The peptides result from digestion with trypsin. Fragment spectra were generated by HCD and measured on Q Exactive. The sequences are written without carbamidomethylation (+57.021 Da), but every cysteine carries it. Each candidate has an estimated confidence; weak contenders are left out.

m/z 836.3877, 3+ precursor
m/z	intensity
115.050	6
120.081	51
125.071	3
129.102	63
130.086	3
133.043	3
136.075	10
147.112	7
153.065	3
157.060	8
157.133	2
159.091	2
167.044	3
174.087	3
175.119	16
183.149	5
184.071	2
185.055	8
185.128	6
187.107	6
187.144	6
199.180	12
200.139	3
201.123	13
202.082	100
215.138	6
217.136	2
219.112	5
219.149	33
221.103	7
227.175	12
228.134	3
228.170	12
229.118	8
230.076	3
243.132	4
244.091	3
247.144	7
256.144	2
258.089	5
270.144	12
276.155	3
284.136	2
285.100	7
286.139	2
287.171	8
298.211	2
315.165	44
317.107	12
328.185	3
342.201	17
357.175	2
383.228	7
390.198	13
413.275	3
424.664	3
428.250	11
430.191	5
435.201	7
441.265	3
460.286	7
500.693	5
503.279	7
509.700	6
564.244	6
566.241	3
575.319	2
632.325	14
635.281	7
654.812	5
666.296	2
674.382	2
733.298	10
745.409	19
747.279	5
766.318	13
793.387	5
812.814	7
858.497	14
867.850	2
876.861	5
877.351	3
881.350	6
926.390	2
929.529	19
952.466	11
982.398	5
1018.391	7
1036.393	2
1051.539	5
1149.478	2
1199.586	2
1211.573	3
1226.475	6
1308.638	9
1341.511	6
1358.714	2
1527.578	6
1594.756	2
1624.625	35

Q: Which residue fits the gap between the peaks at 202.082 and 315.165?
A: A residue mass of 113.084, that of leucine or isoleucine (L/I), matches the observed gap of 113.083.

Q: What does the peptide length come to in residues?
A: A total of 21 residues.

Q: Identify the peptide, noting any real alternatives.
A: SNIILDVKPWDDETDMAEMER
Confidence: high
Lower-ranked matches: -

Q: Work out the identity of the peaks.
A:
159.091: imm W
174.087: a2
175.119: y1
184.071: b2-H2O
185.055: b2-NH3
202.082: b2
287.171: a3
315.165: b3
328.185: internal LDV
342.201: internal ILD
428.250: b4
435.201: y3
564.244: y4
575.319: b10-NH3^2
635.281: y5
766.318: y6
812.814: y13^2
867.850: y14-H2O^2
876.861: y14^2
881.350: y7
926.390: y15^2
982.398: y8
1226.475: y10
1527.578: y12
1624.625: y13
Probably co-isolated: M(+15.99)HPSYDTSTLSNDIAIIELNEK (3+, m/z 836.40): y1 147.112, y2 276.155, b2 285.100, y3 390.198, y4 503.279, y5 632.325, y6 745.409, b6 747.279, y7 858.497, y8 929.529, y12 1358.714